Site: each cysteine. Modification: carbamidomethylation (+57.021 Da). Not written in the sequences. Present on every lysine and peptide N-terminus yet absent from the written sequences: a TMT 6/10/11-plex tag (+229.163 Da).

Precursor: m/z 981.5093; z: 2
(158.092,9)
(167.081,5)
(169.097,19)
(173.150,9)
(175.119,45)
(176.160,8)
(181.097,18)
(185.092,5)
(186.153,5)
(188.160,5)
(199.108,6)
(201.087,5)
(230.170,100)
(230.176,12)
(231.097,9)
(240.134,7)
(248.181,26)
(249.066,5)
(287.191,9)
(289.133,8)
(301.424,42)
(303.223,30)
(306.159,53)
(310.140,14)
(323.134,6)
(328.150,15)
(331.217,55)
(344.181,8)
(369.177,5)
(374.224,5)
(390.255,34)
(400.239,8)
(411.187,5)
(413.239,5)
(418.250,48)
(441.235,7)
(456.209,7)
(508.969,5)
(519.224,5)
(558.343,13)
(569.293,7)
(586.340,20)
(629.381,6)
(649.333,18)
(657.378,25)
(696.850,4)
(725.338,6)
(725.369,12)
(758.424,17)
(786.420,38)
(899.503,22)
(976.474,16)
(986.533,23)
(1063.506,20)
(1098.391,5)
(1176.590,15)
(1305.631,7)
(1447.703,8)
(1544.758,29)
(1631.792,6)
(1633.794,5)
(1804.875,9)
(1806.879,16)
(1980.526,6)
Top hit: TSPAAELSPTELTEMR
P(correct): 0.99
Modifications: only the fixed ones; Formula: C80[13C]4H141N20[15N]O30S; Theoretical neutral mass: 1960.9978 Da; Error: +3.2 ppm; Bonds covered: 11 of 15; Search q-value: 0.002; From protein: Large ribosomal subunit protein mL39 (Mrpl39, Q9JKF7); Organism: Mus musculus; Residues whose order the peaks leave open: P9-E11, L12-E14
Fragment ions: y(1)-NH3 at 158.09, SP-H2O internal at 167.08, PA internal at 169.10, y(1) at 175.12, PT-H2O internal at 181.10, SP internal at 185.09, PT internal at 199.11, AE internal at 201.09, whole tag at 230.17, TE internal at 231.10, PAA internal at 240.13, y(2)-NH3 at 289.13, a(1) at 303.22, y(2) at 306.16, PTE-H2O internal at 310.14, PTE internal at 328.15, b(1) at 331.22, TEL internal at 344.18, PAAE internal at 369.18, a(2) at 390.26, b(2)-H2O at 400.24, b(2) at 418.25, PTEL internal at 441.24, y(4)-NH3 at 519.22, a(4) at 558.34, PAAELS internal at 569.29, b(4) at 586.34, a(5) at 629.38, y(5) at 649.33, b(5) at 657.38, a(6) at 758.42, b(6) at 786.42, b(7) at 899.50, y(8) at 976.47, b(8) at 986.53, y(9) at 1063.51, y(10) at 1176.59, y(11) at 1305.63, y(13) at 1447.70, y(14) at 1544.76, y(15) at 1631.79

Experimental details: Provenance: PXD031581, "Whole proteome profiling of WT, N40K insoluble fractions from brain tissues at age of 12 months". Taxon: Mus musculus. Protease: trypsin. Run on Q Exactive HF, fragmented with HCD.